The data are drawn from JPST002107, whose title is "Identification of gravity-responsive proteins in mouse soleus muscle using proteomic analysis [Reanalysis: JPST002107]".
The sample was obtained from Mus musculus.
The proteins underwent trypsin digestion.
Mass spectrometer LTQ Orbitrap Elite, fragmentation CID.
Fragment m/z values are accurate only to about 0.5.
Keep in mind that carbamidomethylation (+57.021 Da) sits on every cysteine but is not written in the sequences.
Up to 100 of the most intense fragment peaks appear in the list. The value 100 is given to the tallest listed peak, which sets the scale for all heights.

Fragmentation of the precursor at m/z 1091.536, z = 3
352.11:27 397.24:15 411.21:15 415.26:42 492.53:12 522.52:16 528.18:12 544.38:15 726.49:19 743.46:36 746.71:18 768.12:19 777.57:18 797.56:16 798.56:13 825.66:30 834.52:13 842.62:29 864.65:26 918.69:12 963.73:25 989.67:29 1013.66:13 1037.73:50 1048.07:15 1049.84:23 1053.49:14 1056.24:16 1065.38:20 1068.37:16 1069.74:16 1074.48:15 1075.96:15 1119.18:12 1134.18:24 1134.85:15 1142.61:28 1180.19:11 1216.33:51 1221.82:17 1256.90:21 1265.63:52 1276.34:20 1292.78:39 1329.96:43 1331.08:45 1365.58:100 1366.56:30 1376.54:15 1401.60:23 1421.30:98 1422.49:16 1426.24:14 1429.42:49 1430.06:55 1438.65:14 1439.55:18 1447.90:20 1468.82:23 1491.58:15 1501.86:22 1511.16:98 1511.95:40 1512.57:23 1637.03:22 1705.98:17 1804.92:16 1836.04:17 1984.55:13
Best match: NHYQAEVFSVN(deam)FAESEEAKKVINDFVEK (60%); alternatively NHYQAEVFSVNFAESEEAKKVIN(deam)DFVEK (10%); alternatively other (30%)
Same sequence; the site is what is uncertain.
Neutral mass: 3271.586 Da
Peak identities, taking the likeliest candidate: 397.24: b3-H2O+, 415.26: b3+, 522.52: y4+, 726.49: b6-NH3+, 743.46: b6+, 842.62: b7+, 864.65: y7+, 918.69: y16++ or b16-H2O++, 963.73: y8+, 989.67: b8+, 1049.84: y18++, 1142.61: y20++, 1216.33: y21++, 1256.90: y22-H2O++, 1265.63: y22++, 1365.58: y24++, 1376.54: b24++, 1430.06: y25++, 1511.16: y26++, 1836.04: y16+